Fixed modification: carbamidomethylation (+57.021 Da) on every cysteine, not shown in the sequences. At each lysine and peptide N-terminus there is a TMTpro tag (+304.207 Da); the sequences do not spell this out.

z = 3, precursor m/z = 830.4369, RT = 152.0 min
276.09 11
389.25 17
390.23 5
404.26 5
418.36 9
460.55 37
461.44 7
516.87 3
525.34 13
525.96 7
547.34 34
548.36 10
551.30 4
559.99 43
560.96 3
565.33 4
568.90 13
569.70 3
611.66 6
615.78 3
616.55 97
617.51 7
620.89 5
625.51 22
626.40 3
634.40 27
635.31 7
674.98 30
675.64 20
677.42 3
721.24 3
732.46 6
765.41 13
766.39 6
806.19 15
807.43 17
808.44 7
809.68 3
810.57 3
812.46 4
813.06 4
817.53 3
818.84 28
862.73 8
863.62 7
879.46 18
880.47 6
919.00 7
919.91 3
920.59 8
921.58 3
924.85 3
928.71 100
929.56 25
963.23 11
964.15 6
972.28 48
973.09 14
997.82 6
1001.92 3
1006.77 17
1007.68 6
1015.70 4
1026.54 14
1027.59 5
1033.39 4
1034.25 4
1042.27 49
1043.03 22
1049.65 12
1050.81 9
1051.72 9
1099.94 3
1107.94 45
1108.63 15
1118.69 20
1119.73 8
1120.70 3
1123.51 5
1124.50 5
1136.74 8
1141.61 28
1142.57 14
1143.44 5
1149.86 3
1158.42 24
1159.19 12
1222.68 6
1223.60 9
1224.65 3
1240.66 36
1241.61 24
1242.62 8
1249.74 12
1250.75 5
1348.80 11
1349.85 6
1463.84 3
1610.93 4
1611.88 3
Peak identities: 276.09 = y2; 389.25 = y3; 547.34 = y5; 634.40 = y6; 765.41 = y7; 879.46 = y8; 1026.54 = y9; 1141.61 = y10; 1240.66 = y11; 620.89 = y11(2+); 677.42 = y12(2+); 418.36 = b1; 565.33 = b2; 807.43 = b4; 920.59 = b5; 1049.65 = b6; 525.34 = b6(2+); 1136.74 = b7; 568.90 = b7(2+); 1249.74 = b8; 625.51 = b8(2+); 1348.80 = b9; 674.98 = b9(2+); 1463.84 = b10; 732.46 = b10(2+); 1610.93 = b11; 806.19 = b11(2+); 928.71 = b13(2+); 972.28 = b14(2+); 1015.70 = b15(2+); 1107.94 = b17(2+); 1158.42 = b18(2+); 1123.51 = y10-18; 1223.60 = y11-17; 1118.69 = b7-18; 1006.77 = b15-18(2+); 1042.27 = b16-18(2+); 1108.63 = a7; 963.23 = y17(2+) or b14-18(2+); 390.23 = y3 iso1; 548.36 = y5 iso1; 635.31 = y6 iso1; 766.39 = y7 iso1; 808.44 = b4 iso1; 880.47 = y8 iso1; 921.58 = b5 iso1; 1050.81 = b6 iso1; 1119.73 = b7-18 iso1; 1142.57 = y10 iso1; 1224.65 = y11-17 iso1; 1241.61 = y11 iso1; 1250.75 = b8 iso1; 1349.85 = b9 iso1; 1611.88 = b11 iso1
Ranking: {"IFNQLESIVDFNMSSALTR": "99%"}
Mods: only the fixed ones; Calculated monoisotopic mass: 2488.2957 Da; Error: -2.7 ppm; Cleavages seen: 17 of 18; Species: Homo sapiens; Precursor neutral mass: 2488.289 Da

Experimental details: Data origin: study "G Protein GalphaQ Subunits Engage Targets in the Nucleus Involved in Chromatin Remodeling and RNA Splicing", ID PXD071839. Species of origin: Homo sapiens. The digest was prepared with trypsin. Run on Orbitrap Fusion, fragmented with CID. Expect fragment mass errors of up to 0.5 m/z.